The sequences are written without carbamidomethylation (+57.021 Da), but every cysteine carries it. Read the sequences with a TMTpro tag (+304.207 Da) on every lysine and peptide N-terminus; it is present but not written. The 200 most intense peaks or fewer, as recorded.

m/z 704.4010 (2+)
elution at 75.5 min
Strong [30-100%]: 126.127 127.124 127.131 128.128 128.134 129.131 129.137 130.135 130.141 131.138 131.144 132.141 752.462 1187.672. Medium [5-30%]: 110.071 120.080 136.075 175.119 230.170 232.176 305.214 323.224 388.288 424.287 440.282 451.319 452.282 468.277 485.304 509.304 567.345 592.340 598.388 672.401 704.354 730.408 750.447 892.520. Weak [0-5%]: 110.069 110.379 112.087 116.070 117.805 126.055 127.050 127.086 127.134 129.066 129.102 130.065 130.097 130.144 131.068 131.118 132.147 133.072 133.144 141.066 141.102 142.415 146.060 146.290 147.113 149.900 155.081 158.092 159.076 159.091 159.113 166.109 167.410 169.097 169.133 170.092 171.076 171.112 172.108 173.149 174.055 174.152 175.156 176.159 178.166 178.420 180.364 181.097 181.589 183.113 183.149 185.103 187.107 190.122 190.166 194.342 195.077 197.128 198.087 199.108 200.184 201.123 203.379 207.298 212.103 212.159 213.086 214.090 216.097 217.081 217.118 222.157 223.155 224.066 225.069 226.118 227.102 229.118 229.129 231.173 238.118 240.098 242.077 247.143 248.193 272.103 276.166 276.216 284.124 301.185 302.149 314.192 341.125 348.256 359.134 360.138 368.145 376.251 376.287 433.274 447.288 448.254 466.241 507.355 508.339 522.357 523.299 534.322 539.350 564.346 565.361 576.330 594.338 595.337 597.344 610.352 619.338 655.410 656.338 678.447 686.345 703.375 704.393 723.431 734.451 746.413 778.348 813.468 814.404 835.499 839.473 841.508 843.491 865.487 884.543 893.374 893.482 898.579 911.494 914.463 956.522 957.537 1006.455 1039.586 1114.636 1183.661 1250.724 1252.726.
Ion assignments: [(451.319, "y(1)"), (598.388, "y(2)"), (655.410, "y(3)"), (752.462, "y(4)"), (956.522, "y(6)"), (452.282, "b(1)"), (509.304, "b(2)"), (656.338, "b(3)"), (734.451, "y(4)-H2O"), (835.499, "y(5)-CH4SO"), (892.520, "y(6)-CH4SO"), (592.340, "b(3)-CH4SO"), (746.413, "b(5)-CH4SO"), (893.482, "b(6)-CH4SO"), (424.287, "a(1)"), (672.401, "precursor-CH4SO^2+"), (302.149, "PGF internal"), (120.080, "immonium F"), (305.214, "intact tag"), (126.127, "reporter"), (127.124, "reporter"), (127.131, "reporter"), (127.134, "reporter"), (128.128, "reporter"), (128.134, "reporter"), (129.131, "reporter"), (129.137, "reporter"), (130.135, "reporter"), (130.141, "reporter"), (130.144, "reporter"), (131.138, "reporter"), (131.144, "reporter"), (132.141, "reporter"), (132.147, "reporter"), (133.144, "reporter")]
Possible identities: {"FGM[Oxidation]PGFK": "99%"}
Chemical formula: C54[13C]14H104N10[15N]4O15S | Theoretical neutral mass: 1406.7877 Da | Bonds covered: 6 of 6 | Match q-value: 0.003 | Protein: AHNAK nucleoprotein (Ahnak, E9Q616) | Position in protein: 884-890 | Organism: Mus musculus | Neutral mass: 1406.787 Da

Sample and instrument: The origin of the sample is Mus musculus. Recorded for this sample: material: chondrocytes; extract: total protein (unenriched); fraction: 07. Protease: trypsin. Instrument for these spectra: Orbitrap Fusion Lumos.